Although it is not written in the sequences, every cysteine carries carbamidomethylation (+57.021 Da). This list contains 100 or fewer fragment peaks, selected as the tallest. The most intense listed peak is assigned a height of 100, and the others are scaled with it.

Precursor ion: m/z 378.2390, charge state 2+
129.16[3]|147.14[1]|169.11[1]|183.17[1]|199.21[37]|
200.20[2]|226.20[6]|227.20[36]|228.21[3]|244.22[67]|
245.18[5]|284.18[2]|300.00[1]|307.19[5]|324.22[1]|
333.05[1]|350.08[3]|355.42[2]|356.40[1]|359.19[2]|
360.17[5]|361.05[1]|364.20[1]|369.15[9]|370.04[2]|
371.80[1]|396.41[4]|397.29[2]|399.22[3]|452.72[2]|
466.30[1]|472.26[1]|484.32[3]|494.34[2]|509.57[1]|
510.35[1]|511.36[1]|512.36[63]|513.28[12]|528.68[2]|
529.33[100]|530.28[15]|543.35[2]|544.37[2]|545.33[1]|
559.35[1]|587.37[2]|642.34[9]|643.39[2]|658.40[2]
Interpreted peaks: y2 +PK (244.22), y3 +D (359.19), y5 +GL (529.33), y6 +L (642.34), b2 +IL (227.20), b5 +GLD (512.36), y1-H2O (129.16), y2-H2O (226.20), a2 (199.21), a5 (484.32), precursor-H2O++ (369.15), b5 isotope (513.28), y5 isotope (530.28), y6 isotope (643.39)
Suggested sequence: ILGLDPK
P(correct): 99%
Calculated mass: 754.4589 Da | Matched intensity: 84% | Bonds covered: 4 of 6 | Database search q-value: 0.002 | Observed mass: 754.463 Da | Order not fixed by the main ion series: G3-L4, P6-K7

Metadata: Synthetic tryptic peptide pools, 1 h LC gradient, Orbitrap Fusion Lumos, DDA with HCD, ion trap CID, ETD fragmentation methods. Sample conditions: run type: standard; material: synthetic tryptic peptide pool. Precursor fragmentation: CID. Expect fragment mass errors of up to 0.5 m/z. The peptides are synthetic standards.